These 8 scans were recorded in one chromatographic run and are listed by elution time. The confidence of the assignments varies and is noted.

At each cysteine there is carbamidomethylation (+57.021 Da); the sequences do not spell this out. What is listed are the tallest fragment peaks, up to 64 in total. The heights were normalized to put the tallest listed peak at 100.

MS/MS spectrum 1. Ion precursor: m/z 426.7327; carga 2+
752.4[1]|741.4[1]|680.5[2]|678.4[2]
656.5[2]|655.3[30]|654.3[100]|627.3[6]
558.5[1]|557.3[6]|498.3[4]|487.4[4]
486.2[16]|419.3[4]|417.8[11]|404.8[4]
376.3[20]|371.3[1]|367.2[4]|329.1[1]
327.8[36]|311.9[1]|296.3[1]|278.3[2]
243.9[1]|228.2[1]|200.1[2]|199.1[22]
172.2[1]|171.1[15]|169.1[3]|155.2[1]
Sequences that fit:
#1 TPPAPVDR (almost certain, 99%)
Cleavages seen: 5 of 7; Specificity: one end was not made by the enzyme
Fragment assignments: a2 171.1, b2 199.1, y6++ 327.8, b4 367.2, y7++ 376.3, precursor-H2O++ 417.8, y4 486.2, y4 isotope 487.4, y5 557.3, y6 654.3, y6 isotope 655.3, b7 678.4

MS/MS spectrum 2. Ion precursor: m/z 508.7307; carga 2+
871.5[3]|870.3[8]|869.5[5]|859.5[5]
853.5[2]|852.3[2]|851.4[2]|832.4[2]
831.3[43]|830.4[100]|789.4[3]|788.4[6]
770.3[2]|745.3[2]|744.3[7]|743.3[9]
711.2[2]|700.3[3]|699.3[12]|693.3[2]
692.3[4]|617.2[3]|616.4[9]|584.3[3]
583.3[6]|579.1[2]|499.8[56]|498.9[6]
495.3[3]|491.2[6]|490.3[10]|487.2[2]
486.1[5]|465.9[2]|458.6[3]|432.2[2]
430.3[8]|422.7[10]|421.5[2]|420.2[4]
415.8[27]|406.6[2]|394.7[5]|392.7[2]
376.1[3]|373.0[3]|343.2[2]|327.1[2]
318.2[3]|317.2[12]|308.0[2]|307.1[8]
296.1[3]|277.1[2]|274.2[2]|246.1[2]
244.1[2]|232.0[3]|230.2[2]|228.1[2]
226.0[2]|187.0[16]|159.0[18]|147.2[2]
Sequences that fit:
#1 SVSCYLCK (almost certain, 99%)
Cleavages seen: 6 of 7; Specificity: one end was not made by the enzyme
Fragment assignments: a2 159.0, b2 187.0, a3 246.1, b3 274.2, y2 307.1, y6++ 415.8, y3 420.2, precursor-H2O++ 499.8, b5-H2O 579.1, y4 583.3, b6-H2O 692.3, b6-H2O isotope 693.3, y5 743.3, y6 830.4, y6 isotope 831.3, b7 870.3, b7 isotope 871.5

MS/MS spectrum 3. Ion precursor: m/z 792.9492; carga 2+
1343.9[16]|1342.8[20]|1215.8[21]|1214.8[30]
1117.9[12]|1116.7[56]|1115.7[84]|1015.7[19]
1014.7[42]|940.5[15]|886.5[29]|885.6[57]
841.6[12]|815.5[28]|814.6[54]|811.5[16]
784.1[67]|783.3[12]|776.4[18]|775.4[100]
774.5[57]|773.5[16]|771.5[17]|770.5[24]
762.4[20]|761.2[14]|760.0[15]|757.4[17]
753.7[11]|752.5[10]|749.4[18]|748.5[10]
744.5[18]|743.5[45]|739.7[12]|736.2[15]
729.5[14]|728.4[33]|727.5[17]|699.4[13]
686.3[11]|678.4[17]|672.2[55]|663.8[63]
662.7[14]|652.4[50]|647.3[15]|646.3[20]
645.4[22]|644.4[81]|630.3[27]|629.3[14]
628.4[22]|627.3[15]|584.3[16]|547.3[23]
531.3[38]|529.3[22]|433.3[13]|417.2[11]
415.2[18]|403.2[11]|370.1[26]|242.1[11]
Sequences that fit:
#1 LQQVTEAAVLNNRK selected as M+1 (almost certain, 99%)
Cleavages seen: 11 of 13
Fragment assignments: b2 242.1, b3 370.1, y3 417.2, y4 531.3, y5 644.4, y5 isotope 645.4, y12++ 672.2, b6 699.4, y13++ 736.2, y6 743.5, y6 isotope 744.5, b7-H2O 752.5, b7 770.5, y7 814.6, y7 isotope 815.5, b8 841.6, y8 885.6, y8 isotope 886.5, b9 940.5, y9 1014.7, y9 isotope 1015.7, y10 1115.7, y10 isotope 1116.7, y11 1214.8, y11 isotope 1215.8, y12 1342.8, y12 isotope 1343.9

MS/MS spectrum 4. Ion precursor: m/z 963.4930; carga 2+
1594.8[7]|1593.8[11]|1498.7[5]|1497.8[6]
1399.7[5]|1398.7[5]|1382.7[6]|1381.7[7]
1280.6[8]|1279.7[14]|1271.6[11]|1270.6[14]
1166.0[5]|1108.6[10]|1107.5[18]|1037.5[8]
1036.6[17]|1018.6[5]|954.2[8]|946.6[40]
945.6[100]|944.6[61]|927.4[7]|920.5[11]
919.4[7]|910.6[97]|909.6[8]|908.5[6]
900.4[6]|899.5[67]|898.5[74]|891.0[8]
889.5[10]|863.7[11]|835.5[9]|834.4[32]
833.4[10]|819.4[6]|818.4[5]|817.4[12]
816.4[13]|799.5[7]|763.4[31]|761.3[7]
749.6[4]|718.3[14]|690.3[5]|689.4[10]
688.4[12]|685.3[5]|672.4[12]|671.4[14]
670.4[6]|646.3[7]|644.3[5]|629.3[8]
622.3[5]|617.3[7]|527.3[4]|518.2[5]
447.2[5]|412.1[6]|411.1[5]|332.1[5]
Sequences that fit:
#1 AKVEVQYAGAFDQADKGK selected as M+1 (almost certain, 99%)
Cleavages seen: 13 of 17
Fragment assignments: y3 332.1, b4-NH3 411.1, y4 447.2, y5 518.2, b5 527.3, y6-NH3 629.3, y6 646.3, y14++ 749.6, y7 761.3, b7 818.4, y16++ 863.7, b8 889.5, y8 908.5, y17++ 927.4, precursor-H2O++ 954.2, y10-H2O 1018.6, y10 1036.6, y10 isotope 1037.5, y11 1107.5, y11 isotope 1108.6, y12 1270.6, y12 isotope 1271.6, b12 1279.7, b12 isotope 1280.6, y13-NH3 1381.7, y13-NH3 isotope 1382.7, y13 1398.7, y13 isotope 1399.7, y14 1497.8, y14 isotope 1498.7, b15 1593.8, b15 isotope 1594.8

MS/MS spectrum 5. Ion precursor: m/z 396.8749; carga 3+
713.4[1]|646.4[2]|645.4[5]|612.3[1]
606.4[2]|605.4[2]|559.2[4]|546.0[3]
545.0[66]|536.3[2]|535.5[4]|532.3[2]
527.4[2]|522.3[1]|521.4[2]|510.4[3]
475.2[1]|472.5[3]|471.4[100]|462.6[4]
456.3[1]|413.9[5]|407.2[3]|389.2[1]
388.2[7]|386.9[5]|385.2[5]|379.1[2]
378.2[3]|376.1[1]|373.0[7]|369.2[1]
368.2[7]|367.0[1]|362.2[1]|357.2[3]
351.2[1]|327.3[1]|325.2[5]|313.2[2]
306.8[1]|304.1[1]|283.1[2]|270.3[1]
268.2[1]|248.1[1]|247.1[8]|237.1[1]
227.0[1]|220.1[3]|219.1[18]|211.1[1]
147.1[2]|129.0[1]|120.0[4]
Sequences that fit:
#1 VFDLTHVNDK selected as M+1 (almost certain, 99%)
Cleavages seen: 3 of 9
Fragment assignments: imm. F 120.0, a2 219.1, b2 247.1, y7++ 413.9, y8++ 471.4, y9++ 545.0

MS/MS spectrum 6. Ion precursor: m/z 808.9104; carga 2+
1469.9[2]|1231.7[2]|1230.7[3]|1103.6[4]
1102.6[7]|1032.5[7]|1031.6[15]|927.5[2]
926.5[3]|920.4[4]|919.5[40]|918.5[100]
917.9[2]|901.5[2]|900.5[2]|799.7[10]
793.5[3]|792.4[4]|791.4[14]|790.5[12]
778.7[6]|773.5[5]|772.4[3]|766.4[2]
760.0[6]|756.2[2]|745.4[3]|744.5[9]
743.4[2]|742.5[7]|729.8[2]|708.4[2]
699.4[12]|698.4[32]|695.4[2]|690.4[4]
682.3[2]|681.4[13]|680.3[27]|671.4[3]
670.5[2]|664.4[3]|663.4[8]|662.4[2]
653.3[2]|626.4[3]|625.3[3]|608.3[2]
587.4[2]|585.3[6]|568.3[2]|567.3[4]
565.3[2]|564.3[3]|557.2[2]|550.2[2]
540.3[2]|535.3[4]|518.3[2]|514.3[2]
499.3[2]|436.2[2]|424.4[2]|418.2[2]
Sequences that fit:
#1 GTVQQAIPMGDGSNIK selected as M+1 (almost certain, 99%)
Cleavages seen: 6 of 15
Fragment assignments: b5 514.3, b6-H2O 567.3, b6 585.3, a7 670.5, y7 690.4, b7 698.4, b7 isotope 699.4, precursor-H2O++ 799.7, y9-H2O 900.5, y9 918.5, y9 isotope 919.5, b9 926.5, b9 isotope 927.5, y10 1031.6, y10 isotope 1032.5, y11 1102.6, y11 isotope 1103.6, y12 1230.7, y12 isotope 1231.7, b15 1469.9

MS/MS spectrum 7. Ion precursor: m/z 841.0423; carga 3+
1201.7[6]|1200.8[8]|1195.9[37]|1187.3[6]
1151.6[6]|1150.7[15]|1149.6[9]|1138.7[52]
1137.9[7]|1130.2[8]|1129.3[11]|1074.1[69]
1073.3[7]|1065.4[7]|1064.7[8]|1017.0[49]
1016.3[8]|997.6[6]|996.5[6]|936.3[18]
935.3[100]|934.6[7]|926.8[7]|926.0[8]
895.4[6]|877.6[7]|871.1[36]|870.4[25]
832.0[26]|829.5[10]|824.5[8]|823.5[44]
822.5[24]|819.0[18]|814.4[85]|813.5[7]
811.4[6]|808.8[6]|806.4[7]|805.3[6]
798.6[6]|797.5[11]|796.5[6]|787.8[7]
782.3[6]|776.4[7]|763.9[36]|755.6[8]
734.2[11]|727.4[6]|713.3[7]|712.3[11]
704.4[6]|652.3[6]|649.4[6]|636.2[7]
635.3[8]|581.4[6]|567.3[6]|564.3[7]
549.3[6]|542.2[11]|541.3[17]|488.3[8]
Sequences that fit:
#1 MNENYEITN[+0.9840]DGAATYELSNDKK (about even, 60%)
#2 MNENYEITNDGAATYELSN[+0.9840]DKK (less likely, 20%)
Fragment assignments under the best match: b5-NH3 635.3, b5 652.3, y6 704.4, y21+++ 797.5, y15++ 814.4, y16++ 871.1, y17++ 935.3, y8 996.5, y18++ 1017.0, y19++ 1074.1, y20++ 1138.7, y10-H2O 1150.7, y21++ 1195.9

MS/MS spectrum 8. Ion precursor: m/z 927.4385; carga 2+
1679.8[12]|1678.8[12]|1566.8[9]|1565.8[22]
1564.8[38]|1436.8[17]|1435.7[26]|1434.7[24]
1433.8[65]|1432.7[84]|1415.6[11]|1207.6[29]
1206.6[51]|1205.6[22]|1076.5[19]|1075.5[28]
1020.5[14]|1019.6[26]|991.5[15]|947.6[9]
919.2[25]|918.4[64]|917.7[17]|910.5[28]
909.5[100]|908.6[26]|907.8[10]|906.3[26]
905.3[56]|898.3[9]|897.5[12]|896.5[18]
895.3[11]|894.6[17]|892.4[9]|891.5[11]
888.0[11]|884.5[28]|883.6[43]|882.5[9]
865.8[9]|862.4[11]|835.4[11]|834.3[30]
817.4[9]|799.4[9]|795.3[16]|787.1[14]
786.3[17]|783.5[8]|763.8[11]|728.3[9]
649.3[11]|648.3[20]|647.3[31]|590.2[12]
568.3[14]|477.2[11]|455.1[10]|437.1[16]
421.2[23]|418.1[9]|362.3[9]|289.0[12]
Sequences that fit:
#1 YTRPEMGAIWTEENR selected as M+1 (almost certain, 99%)
Cleavages seen: 9 of 14
Fragment assignments: y2 289.0, y3 418.1, b3 421.2, b5 647.3, b7-H2O or y6-NH3 817.4, y6 834.3, precursor-H2O++ 918.4, y7 947.6, b9 1019.6, b9 isotope 1020.5, y9 1075.5, y9 isotope 1076.5, b10 1205.6, y10 1206.6, y10 isotope 1207.6, y12-NH3 1415.6, y12 1432.7, y12 isotope 1433.8, b12 1435.7, b12 isotope 1436.8, b13 1564.8, b13 isotope 1565.8, b14 1678.8, b14 isotope 1679.8

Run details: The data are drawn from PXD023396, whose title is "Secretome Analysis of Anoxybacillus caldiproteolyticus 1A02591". The sample material stems from Thermaerobacillus caldiproteolyticus. Culture supernatant after 12 h at 55°C in casein medium; proteins precipitated with TCA/acetone, denatured in guanidine-HCl, reduced, alkylated, trypsin digested, ZipTip C18 desalted; LC-MS/MS on LTQ Orbitrap Elite. enzyme=trypsin. Setup: LTQ Orbitrap Elite, CID. Fragments were measured at unit resolution, so match them within 0.5 m/z.